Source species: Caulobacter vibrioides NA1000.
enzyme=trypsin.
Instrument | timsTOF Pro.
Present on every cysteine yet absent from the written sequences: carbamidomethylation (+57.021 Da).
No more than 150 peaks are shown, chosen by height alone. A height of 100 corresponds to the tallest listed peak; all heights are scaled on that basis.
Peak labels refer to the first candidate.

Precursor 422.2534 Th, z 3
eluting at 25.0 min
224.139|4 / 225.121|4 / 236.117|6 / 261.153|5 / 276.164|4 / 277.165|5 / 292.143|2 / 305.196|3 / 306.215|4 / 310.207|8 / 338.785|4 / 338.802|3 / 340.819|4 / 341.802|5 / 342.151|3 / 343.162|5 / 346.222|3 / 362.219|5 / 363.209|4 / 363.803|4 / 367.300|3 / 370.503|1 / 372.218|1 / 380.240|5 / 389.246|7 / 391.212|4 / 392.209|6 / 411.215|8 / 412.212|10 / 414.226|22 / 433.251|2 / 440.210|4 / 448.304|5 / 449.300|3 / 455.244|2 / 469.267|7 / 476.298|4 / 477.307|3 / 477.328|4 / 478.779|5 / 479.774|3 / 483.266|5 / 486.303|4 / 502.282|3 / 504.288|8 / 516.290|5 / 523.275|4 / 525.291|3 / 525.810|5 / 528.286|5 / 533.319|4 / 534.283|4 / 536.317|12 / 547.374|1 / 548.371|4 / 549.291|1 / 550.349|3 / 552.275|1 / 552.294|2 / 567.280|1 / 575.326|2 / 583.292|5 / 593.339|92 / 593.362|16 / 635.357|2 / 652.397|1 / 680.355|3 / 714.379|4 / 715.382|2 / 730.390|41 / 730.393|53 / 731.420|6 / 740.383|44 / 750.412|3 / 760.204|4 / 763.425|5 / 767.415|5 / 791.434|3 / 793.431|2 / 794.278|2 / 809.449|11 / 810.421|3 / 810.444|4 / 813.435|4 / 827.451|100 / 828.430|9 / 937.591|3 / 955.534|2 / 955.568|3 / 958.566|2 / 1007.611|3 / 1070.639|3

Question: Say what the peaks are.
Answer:
276.164	y_2+ +TR
389.246	y_3+ +L
536.317	y_4+ +F
593.339	y_5+ +G
730.393	y_6+ +H
827.451	y_7+ +P
414.226	y_7++
955.534	y_8+ +K
310.207	b_3+ +PVL
372.218	y_3-NH3+
575.326	y_5-H2O+
809.449	y_7-H2O+
810.421	y_7-NH3+
469.267	y_8-H2O++
525.810	y_9-H2O++
486.303	b_9-H2O++
342.151	int. HGF
363.209	int. KPH

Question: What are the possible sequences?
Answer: PVLKPHGFLTR (0.99)

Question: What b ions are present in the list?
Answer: b3.